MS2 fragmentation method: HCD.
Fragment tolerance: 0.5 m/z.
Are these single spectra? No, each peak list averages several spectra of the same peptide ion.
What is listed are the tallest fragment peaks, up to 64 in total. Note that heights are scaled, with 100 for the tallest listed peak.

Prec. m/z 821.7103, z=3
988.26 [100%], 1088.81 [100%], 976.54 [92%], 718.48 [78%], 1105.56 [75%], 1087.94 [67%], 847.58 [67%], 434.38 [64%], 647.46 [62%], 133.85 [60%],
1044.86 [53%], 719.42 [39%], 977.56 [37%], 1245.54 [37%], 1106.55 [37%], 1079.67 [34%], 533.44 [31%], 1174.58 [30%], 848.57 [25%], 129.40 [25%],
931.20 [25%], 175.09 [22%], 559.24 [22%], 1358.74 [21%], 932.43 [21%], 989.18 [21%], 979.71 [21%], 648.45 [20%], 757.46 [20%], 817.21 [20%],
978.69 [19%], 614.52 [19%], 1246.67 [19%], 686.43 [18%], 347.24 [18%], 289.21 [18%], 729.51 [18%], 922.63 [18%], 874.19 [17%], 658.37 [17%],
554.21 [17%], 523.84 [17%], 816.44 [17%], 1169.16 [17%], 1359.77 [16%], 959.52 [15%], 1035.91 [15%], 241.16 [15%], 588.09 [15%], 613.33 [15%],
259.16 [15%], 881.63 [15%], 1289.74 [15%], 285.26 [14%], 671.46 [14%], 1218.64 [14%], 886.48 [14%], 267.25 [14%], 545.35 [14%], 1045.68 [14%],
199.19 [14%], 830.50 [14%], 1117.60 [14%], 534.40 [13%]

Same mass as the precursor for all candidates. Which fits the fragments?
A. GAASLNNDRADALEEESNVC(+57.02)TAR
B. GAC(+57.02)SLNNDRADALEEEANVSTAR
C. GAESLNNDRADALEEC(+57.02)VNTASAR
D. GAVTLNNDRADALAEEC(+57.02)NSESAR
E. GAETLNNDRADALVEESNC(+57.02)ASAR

Select B (GAC(+57.02)SLNNDRADALEEEANVSTAR). Matched b and y ions by option: 6 for A, 24 for B, 6 for C, 2 for D and 4 for E.

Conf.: 99%
Marked peaks: 175.09 is y1, 267.25 is y5++, 289.21 is b3, 347.24 is y3, 434.38 is y4, 533.44 is y5, 534.40 is y5 13C, 588.09 is b11++, 614.52 is b12-H2O++, 647.46 is y6, 648.45 is y6 13C, 718.48 is y7, 719.42 is y7 13C, 729.51 is y14-H2O++, 830.50 is y8-NH3, 847.58 is y8, 848.57 is y8 13C, 874.19 is y16++, 931.20 is y17++, 959.52 is y9-NH3, 976.54 is y9, 977.56 is y9 13C, 988.26 is y18++, 1044.86 is y19++, 1087.94 is y20++, 1105.56 is y10, 1106.55 is y10 13C, 1174.58 is b11, 1218.64 is y11, 1245.54 is b12, 1246.67 is b12 13C, 1289.74 is y12, 1358.74 is b13, 1359.77 is b13 13C